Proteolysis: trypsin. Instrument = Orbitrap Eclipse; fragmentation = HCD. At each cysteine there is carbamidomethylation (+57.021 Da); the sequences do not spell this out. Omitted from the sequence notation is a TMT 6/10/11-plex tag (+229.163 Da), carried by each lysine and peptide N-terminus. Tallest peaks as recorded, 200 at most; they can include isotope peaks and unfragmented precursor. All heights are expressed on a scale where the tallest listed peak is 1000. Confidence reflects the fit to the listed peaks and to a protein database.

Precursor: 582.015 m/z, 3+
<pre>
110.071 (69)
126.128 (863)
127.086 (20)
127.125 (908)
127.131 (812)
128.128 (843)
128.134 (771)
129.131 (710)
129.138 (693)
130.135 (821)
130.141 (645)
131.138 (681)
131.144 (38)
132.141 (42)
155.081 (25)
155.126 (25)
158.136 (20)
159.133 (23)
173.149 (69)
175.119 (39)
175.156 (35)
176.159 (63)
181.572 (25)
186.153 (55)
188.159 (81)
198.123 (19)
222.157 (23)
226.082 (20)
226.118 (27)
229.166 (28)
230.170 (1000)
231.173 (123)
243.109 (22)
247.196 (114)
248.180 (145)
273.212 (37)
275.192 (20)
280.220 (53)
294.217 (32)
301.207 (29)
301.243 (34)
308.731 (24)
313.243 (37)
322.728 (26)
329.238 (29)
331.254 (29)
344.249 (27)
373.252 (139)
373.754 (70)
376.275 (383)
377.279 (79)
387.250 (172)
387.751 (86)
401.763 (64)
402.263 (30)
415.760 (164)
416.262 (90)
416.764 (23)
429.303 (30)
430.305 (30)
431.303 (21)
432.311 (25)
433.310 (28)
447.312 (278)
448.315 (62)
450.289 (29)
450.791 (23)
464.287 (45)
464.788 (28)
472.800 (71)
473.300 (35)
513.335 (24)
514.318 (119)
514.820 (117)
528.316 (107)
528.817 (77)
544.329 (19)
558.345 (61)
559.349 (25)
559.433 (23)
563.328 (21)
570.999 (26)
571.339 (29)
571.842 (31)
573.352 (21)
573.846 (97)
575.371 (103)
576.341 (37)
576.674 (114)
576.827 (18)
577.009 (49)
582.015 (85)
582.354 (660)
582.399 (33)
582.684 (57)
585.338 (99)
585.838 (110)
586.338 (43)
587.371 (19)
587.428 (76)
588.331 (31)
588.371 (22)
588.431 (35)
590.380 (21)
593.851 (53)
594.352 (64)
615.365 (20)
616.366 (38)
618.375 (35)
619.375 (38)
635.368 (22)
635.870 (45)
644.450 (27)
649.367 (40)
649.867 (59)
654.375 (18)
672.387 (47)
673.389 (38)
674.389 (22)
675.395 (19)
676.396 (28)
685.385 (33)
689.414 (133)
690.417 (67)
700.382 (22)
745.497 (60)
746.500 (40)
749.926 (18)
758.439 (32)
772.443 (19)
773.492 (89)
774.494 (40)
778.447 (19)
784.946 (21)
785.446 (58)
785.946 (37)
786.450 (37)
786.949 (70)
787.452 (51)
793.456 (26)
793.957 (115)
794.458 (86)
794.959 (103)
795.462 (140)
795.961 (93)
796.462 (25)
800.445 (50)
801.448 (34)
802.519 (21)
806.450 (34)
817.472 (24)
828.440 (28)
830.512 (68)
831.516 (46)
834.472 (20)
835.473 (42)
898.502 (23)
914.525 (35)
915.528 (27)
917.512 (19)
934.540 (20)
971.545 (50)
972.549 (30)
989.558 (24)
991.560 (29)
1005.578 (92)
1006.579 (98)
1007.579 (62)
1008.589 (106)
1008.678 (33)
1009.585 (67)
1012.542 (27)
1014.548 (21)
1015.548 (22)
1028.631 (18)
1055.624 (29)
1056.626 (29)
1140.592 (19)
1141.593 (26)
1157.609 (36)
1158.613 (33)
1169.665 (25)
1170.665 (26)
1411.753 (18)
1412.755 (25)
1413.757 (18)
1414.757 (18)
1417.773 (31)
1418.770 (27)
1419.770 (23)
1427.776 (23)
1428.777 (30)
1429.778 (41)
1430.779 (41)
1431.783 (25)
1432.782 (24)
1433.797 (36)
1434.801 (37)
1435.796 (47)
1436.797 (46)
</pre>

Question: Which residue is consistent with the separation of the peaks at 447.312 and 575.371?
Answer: The spacing comes out at 128.059. That corresponds to glutamine (Q), residue mass 128.059.

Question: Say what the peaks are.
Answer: [(376.28, "y1+ +K"), (447.31, "y2+ +A"), (575.37, "y3+ +Q"), (689.41, "y4+ +N"), (817.47, "y5+ +Q"), (914.53, "y6+ +P"), (971.55, "y7+ +G"), (1157.61, "y9+ +GE"), (587.43, "b1+ +K"), (294.22, "b1++"), (644.45, "b2+ +G"), (322.73, "b2++"), (773.49, "b3+ +E"), (387.25, "b3++"), (830.51, "b4+ +G"), (415.76, "b4++"), (464.29, "b5++ +P"), (1055.62, "b6+ +Q"), (528.32, "b6++"), (1169.67, "b7+ +N"), (585.34, "b7++"), (649.37, "b8++ +Q"), (429.30, "y2-H2O+"), (558.35, "y3-NH3+"), (672.39, "y4-NH3+"), (800.45, "y5-NH3+"), (1140.59, "y9-NH3+"), (576.83, "b7-NH3++"), (559.43, "a1+"), (745.50, "a3+"), (802.52, "a4+"), (576.34, "precursor-NH3+++"), (582.02, "precursor+++"), (230.17, "tag ion"), (126.13, "tag reporter"), (127.13, "tag reporter"), (127.13, "tag reporter"), (128.13, "tag reporter"), (128.13, "tag reporter"), (129.13, "tag reporter"), (129.14, "tag reporter"), (130.14, "tag reporter"), (130.14, "tag reporter"), (131.14, "tag reporter"), (131.14, "tag reporter"), (132.14, "tag reporter M+1"), (231.17, "tag ion M+1"), (377.28, "y1+ M+1"), (387.75, "b3++ M+1"), (416.26, "b4++ M+1"), (416.76, "b4++ M+2"), (448.32, "y2+ M+1"), (464.79, "b5++ M+1"), (528.82, "b6++ M+1"), (559.35, "y3-NH3+ M+1"), (585.84, "b7++ M+1"), (586.34, "b7++ M+2"), (588.43, "b1+ M+1"), (649.87, "b8++ M+1"), (673.39, "y4-NH3+ M+1"), (674.39, "y4-NH3+ M+2"), (675.40, "y4-NH3+ M+3"), (690.42, "y4+ M+1"), (746.50, "a3+ M+1"), (774.49, "b3+ M+1"), (801.45, "y5-NH3+ M+1"), (831.52, "b4+ M+1"), (915.53, "y6+ M+1"), (972.55, "y7+ M+1"), (1056.63, "b6+ M+1"), (1141.59, "y9-NH3+ M+1"), (1158.61, "y9+ M+1"), (1170.67, "b7+ M+1")]

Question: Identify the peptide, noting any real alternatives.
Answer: KGEGPQNQAK
Estimated confidence: confident
Alternative assignments: none